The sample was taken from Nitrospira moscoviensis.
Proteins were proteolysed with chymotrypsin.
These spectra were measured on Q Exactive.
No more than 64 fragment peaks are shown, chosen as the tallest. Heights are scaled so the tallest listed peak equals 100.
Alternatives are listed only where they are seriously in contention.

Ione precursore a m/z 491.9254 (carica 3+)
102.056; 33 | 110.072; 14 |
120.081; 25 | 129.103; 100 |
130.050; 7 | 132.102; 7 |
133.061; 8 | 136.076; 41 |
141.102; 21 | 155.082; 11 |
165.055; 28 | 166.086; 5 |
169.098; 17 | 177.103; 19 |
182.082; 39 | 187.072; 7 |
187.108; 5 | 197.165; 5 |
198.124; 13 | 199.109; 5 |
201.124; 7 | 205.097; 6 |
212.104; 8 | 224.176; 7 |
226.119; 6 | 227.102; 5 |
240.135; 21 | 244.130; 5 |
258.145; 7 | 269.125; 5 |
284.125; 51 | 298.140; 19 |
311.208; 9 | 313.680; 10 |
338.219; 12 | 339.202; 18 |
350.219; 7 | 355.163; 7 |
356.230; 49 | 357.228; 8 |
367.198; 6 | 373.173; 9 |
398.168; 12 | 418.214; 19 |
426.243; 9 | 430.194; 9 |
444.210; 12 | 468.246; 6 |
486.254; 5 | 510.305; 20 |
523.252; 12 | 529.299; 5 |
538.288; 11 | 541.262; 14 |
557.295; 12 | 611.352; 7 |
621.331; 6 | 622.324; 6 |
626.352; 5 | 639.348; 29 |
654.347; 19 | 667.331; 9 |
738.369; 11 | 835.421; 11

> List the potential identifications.
KINPGEPAEKDLY
Reliability: 99%

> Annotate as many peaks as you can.
ion	m/z
internal PGE	284.125
b3	356.230
imm Y	136.076
y1	182.082
imm E	102.056
b6	639.348
b5	510.305
y7^2+	418.214
internal EPA	298.140
internal PAEKDL	654.347
b3-17	339.202
internal PAEKD	541.262
internal NPGE	398.168
b3-18	338.219
internal AEKD	444.210
y7	835.421
y4	538.288
y6	738.369
internal EKD	373.173
y5	667.331
internal GEPA	355.163
b2-18	224.176
a6	611.352
b6-17	622.324
b6-18	621.331
precursor-17^3+	486.254
internal NPG	269.125

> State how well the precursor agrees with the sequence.
That is an error of +2.2 ppm, since the calculated m/z is 491.9243.

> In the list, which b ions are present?
b3, b5 and b6.